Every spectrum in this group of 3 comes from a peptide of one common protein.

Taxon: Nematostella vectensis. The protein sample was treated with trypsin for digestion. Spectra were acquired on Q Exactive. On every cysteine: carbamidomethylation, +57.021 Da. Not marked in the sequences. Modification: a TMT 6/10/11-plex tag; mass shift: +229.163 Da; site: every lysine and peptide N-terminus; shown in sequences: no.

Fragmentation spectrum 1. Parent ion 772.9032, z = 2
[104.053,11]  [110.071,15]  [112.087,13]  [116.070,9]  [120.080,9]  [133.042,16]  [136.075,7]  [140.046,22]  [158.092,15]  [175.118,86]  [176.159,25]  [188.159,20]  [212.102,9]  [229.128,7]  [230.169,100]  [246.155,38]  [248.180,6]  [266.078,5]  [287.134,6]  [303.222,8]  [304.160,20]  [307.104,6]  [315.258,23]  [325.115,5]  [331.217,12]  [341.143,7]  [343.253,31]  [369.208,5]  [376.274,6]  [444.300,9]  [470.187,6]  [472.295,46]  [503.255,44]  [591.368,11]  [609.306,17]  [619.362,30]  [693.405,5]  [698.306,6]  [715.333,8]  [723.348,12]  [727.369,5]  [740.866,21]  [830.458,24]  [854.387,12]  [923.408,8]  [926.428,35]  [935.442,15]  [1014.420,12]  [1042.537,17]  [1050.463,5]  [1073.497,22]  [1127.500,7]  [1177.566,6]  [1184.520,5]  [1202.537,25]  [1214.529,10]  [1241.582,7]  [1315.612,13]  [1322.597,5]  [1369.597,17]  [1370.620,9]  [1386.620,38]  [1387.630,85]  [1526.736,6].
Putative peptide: IEFPNPDQEAR [0.90]
Ion assignments: 112.087 (immonium R-17) | 120.080 (immonium F) | 158.092 (y1-17) | 175.118 (y1) | 212.102 (int PN) | 229.128 (y2-17) | 230.169 (whole tag) | 246.155 (y2) | 315.258 (a1) | 341.143 (int PDQ) | 343.253 (b1) | 444.300 (a2) | 470.187 (int PDQE) | 472.295 (b2) | 503.255 (y4) | 591.368 (a3) | 619.362 (b3) | 698.306 (y6-17) | 715.333 (y6) | 830.458 (b5) | 926.428 (y8) | 1042.537 (b7) | 1073.497 (y9) | 1184.520 (y10-18) | 1202.537 (y10)

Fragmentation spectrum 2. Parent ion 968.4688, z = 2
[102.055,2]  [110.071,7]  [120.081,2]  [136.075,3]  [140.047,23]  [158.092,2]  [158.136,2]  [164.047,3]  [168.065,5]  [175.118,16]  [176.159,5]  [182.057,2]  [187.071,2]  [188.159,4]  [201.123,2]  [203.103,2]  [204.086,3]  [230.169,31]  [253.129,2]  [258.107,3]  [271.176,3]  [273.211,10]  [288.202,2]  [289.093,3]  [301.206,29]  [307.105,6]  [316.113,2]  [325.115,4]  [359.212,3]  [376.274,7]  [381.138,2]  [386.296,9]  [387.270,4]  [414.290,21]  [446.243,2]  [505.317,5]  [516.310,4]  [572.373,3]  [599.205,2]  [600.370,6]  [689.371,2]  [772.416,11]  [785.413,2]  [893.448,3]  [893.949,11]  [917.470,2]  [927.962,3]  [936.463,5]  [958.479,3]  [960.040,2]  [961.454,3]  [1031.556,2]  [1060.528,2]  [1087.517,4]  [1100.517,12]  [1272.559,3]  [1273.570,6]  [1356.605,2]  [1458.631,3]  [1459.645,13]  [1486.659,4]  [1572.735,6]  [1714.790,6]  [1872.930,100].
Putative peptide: AIWGDGEEM(+15.99)GEEVLR [0.99]
Ion assignments: 102.055 (immonium E) | 158.092 (y1-17) | 175.118 (y1) | 230.169 (whole tag) | 271.176 (y2-17) | 273.211 (a1) | 288.202 (y2) | 301.206 (b1) | 316.113 (int GEE) | 386.296 (a2) | 387.270 (y3) | 414.290 (b2) | 516.310 (y4) | 572.373 (a3) | 600.370 (b3) | 772.416 (b5) | 785.413 (y7-64) | 936.463 (precursor-64^2+) | 958.479 (b7) | 1087.517 (b8) | 1100.517 (y10-64) | 1272.559 (y12-64) | 1273.570 (b10-18)

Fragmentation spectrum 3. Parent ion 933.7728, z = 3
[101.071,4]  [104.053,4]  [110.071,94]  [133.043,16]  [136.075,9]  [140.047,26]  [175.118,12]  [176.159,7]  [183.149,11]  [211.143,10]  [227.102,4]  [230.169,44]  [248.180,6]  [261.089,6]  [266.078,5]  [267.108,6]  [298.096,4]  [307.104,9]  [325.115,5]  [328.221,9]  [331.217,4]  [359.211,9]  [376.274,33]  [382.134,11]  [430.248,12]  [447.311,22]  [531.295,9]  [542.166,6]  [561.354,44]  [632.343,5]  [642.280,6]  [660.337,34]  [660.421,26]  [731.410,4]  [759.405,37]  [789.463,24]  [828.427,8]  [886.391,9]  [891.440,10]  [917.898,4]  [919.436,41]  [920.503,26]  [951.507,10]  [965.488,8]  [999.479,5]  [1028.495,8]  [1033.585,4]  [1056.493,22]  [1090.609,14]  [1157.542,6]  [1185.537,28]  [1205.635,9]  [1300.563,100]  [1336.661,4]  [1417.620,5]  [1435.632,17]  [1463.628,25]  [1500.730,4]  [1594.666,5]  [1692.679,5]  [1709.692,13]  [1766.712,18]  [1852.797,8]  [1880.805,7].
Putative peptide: EATEVCHEDYMDGIMEVNAK [0.99]
Ion assignments: 104.053 (immonium M) | 110.071 (immonium H) | 133.043 (immonium C(cam)) | 136.075 (immonium Y) | 230.169 (whole tag) | 261.089 (int ME) | 267.108 (int HE) | 298.096 (int CH) | 331.217 (a1) | 359.211 (b1) | 376.274 (y1) | 382.134 (int HED) | 430.248 (b2) | 447.311 (y2) | 531.295 (b3) | 542.166 (int CHED) | 561.354 (y3) | 632.343 (a4) | 660.337 (b4) | 660.421 (y4) | 731.410 (a5) | 759.405 (b5) | 789.463 (y5) | 891.440 (a6) | 919.436 (b6) | 920.503 (y6) | 1028.495 (a7) | 1033.585 (y7) | 1056.493 (b7) | 1090.609 (y8) | 1157.542 (a8) | 1185.537 (b8) | 1205.635 (y9) | 1300.563 (b9) | 1435.632 (a10) | 1463.628 (b10) | 1594.666 (b11) | 1709.692 (b12) | 1766.712 (b13)

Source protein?
AAA+ ATPase domain-containing protein (NEMVEDRAFT_v1g244951, A7SFP4).

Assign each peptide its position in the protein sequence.
AIWGDGEEMGEEVLR (9-23), IEFPNPDQEAR (341-351), EATEVCHEDYMDGIMEVNAK (400-419).

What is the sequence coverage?
Coverage by residue: 46 of 428 (11%).